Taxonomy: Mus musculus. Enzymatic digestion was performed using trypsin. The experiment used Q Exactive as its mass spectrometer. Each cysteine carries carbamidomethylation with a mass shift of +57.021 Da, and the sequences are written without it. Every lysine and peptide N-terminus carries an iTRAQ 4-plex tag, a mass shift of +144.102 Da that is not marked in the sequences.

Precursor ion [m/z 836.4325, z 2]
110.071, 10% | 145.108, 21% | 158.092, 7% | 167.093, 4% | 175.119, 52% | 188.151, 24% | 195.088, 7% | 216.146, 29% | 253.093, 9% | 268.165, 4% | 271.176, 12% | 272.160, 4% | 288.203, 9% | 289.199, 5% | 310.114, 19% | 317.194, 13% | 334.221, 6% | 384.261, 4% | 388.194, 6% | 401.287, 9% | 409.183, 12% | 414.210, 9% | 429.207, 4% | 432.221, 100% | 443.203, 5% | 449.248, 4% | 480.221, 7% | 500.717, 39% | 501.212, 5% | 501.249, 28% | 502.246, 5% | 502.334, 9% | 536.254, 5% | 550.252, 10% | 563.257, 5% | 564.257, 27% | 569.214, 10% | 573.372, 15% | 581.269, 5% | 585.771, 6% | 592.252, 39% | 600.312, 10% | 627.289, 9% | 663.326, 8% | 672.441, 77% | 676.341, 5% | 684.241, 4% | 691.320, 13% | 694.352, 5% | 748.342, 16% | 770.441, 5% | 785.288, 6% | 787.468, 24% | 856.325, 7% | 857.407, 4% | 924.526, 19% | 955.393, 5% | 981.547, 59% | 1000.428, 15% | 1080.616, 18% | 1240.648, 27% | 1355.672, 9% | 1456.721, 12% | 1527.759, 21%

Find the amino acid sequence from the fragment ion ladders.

For precursor m/z 836.4325 and charge 2+: neutral mass 1670.850 Da.

Starting from water plus a proton (19.018), the y series reads from the C-terminus:
y1 175.119: +156.101 = R
y2 288.203: +113.084 = L/I
y3 401.287: +113.084 = L/I
y4 502.334: +101.047 = T
y5 573.372: +71.038 = A
y6 672.441: +99.069 = V
y7 787.468: +115.027 = D
y8 924.526: +137.058 = H
y9 981.547: +57.021 = G
y10 1080.616: +99.069 = V
y11 1240.648: +160.032 = C(+57.02)
y12 1355.672: +115.024 = D
y13 1456.721: +101.049 = T
How far from the last y ion to MH+? 215.14 = A with the terminal +144.10

b ions: N-terminus first, starting mass one proton (1.007):
b1 216.146: +215.139 = A with the terminal +144.10
b2 317.194: +101.048 = T
b3 432.221: +115.027 = D
b4 592.252: +160.031 = C(+57.02)
b5 691.320: +99.068 = V
b6 748.342: +57.022 = G
b8 1000.428: +252.086 = a mass that would fit D + H

The peptide comes out as ATDCVGHDVATLLR, calculated mass 1670.853 Da. The mass differences alone cannot distinguish L from I.

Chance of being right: 99%
Ions assigned: b3 (432.221), y6 (672.441), y9 (981.547), y1 (175.119), b4 (592.252), b8^2 (500.717), b1 (216.146), y11 (1240.648), a4 (564.257), y7 (787.468), a1 (188.151), whole tag (145.108), y8 (924.526), int GHD (310.114), y10 (1080.616), b6 (748.342), b8 (1000.428), y5 (573.372), b5 (691.320), b2 (317.194), int VGHD (409.183), y13 (1456.721), y2-NH3 (271.176), b9^2 (550.252), imm H (110.071), y2 (288.203), b11-H2O^2 (627.289), int HD (253.093), b3-H2O (414.210), y4 (502.334), y3 (401.287), y12 (1355.672), a5 (663.326), y1-NH3 (158.092), int GH (195.088), b10^2 (585.771), y7-NH3 (770.441), b7^2 (443.203), a2 (289.199), int GH-CO (167.093), y3-NH3 (384.261), int VAT (272.160)